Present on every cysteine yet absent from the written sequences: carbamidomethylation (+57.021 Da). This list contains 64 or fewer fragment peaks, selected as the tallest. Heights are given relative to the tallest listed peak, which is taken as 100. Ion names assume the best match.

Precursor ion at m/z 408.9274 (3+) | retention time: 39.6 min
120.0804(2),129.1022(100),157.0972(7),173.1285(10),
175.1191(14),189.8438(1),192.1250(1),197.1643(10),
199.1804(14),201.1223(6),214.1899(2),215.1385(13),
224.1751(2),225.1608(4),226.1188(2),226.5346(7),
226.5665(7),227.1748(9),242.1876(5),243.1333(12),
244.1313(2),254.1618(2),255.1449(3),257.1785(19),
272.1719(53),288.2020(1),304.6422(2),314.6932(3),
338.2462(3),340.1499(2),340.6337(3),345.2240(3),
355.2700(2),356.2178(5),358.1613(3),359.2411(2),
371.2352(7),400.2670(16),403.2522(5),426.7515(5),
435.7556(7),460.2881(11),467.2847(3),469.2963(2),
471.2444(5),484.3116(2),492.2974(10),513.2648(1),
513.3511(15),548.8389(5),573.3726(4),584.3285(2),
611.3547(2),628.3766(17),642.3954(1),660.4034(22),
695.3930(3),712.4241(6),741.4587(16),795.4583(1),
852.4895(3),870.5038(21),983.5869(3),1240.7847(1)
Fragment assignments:
- y1, 175.12
- y2, 272.17
- y3, 400.27
- y4, 513.35
- y4^2+, 257.18
- y5, 628.38
- y5^2+, 314.69
- y6, 741.46
- y6^2+, 371.24
- y7, 870.50
- y7^2+, 435.76
- y8, 983.59
- y8^2+, 492.30
- y9^2+, 548.84
- b2, 242.19
- b3, 355.27
- b4, 484.31
- b6, 712.42
- y2-18, 254.16
- y2-17, 255.14
- y3-17^2+, 192.13
- y5-17, 611.35
- y7-18, 852.49
- y7-18^2+, 426.75
- b2-18, 224.18
- b2-17, 225.16
- b3-17, 338.25
- b4-17, 467.28
- b6-17, 695.39
- a2, 214.19
- p-17^3+, 403.25
- internal LL-28, 199.18
- internal LE-28, 215.14
- internal LL, 227.17
- internal LE, 243.13
- internal ELD-18, 340.15
- internal LLE, 356.22
- internal ELD, 358.16
- internal LELD, 471.24
Peptide call: KLLELDLKPR [firm]
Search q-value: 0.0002
Observed mass: 1223.760 Da
Order not shown by the fragments: none

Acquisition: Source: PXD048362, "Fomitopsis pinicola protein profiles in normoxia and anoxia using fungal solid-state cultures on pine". Taxonomy: Fomitopsis pinicola. Digestion enzyme: trypsin. The peptides were measured on Orbitrap Exploris 480.